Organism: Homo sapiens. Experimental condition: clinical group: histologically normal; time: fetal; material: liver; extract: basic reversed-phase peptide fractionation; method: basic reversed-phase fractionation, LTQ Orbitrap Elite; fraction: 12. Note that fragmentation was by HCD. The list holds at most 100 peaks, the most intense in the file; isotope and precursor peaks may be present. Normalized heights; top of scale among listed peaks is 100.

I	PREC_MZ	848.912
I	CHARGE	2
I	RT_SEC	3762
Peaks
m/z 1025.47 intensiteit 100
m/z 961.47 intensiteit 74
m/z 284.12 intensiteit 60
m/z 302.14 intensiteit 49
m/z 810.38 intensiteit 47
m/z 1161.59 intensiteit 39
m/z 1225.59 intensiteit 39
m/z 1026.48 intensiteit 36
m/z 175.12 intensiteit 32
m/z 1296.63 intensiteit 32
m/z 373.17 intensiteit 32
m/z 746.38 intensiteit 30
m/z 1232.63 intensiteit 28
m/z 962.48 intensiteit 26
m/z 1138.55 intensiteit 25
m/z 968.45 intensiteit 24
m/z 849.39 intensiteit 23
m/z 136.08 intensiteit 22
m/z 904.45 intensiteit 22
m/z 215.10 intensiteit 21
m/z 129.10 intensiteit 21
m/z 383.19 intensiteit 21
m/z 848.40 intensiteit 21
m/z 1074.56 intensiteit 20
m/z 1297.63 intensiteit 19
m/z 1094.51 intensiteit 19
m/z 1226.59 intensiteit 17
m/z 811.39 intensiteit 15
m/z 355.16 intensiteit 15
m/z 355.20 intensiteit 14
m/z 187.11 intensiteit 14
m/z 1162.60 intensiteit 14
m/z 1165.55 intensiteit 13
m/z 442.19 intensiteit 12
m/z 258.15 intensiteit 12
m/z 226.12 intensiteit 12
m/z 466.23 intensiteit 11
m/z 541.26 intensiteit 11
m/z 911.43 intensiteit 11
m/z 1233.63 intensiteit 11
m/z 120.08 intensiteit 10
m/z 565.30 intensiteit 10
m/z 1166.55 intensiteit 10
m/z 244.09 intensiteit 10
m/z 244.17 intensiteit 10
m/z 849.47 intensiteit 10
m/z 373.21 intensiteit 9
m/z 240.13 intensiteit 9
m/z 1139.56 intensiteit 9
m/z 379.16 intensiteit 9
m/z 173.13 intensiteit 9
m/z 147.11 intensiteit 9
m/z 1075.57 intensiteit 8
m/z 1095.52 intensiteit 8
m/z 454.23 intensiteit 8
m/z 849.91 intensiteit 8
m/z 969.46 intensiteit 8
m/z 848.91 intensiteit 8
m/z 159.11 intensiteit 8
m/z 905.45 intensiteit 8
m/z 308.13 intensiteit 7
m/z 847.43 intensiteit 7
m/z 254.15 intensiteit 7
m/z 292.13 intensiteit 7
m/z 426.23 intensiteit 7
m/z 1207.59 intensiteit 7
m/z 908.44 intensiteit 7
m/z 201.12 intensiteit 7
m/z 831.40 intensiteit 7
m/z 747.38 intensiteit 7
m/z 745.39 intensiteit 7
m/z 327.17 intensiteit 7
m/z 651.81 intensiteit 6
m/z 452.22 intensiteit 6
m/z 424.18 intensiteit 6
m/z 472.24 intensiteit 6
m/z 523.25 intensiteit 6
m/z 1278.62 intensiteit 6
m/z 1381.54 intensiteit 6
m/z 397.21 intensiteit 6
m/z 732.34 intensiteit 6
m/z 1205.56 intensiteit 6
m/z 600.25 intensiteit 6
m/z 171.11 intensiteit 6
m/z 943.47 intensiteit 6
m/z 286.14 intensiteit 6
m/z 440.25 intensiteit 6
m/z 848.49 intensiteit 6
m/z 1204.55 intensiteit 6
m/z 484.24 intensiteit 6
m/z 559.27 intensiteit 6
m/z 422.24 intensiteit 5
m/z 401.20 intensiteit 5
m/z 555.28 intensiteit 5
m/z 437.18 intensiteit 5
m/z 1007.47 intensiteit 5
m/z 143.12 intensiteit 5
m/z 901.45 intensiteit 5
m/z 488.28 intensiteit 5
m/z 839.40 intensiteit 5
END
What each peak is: 136.08 = Imm-Y, 143.12 = int VA-CO, 171.11 = int VA, 173.13 = int SL-CO, 175.12 = y1, 187.11 = a2, 201.12 = int SL, 215.10 = b2, 240.13 = int SVA-H2O, 258.15 = int SVA, 284.12 = b3-H2O, 302.14 = b3, 373.17 = int DSVA, 373.21 = a4, 383.19 = b4-H2O, 401.20 = b4, 437.18 = y3, 454.23 = b5-H2O, 472.24 = b5, 541.26 = b6-H2O, 559.27 = b6, 600.25 = y4, 746.38 = y6-CH4SO, 747.38 = y6-CH4SO iso1, 810.38 = y6, 811.39 = y6 iso1, 847.43 = y7-CH4SO, 904.45 = y8-CH4SO, 905.45 = y8-CH4SO iso1, 911.43 = y7, 961.47 = y9-CH4SO, 962.48 = y9-CH4SO iso1, 968.45 = y8, 969.46 = y8 iso1, 1007.47 = y9-H2O, 1025.47 = y9, 1026.48 = y9 iso1, 1074.56 = y10-CH4SO, 1075.57 = y10-CH4SO iso1, 1138.55 = y10, 1139.56 = y10 iso1, 1161.59 = y11-CH4SO, 1162.60 = y11-CH4SO iso1, 1225.59 = y11, 1226.59 = y11 iso1, 1232.63 = y12-CH4SO, 1233.63 = y12-CH4SO iso1, 1278.62 = y12-H2O, 1296.63 = y12, 1297.63 = y12 iso1
Shortlist:
1. VDSVASLGGTPLYM(ox)DR, 99%
Calculated monoisotopic mass: 1695.8138 Da
Share of listed intensity explained: 70%
Taxon: Homo sapiens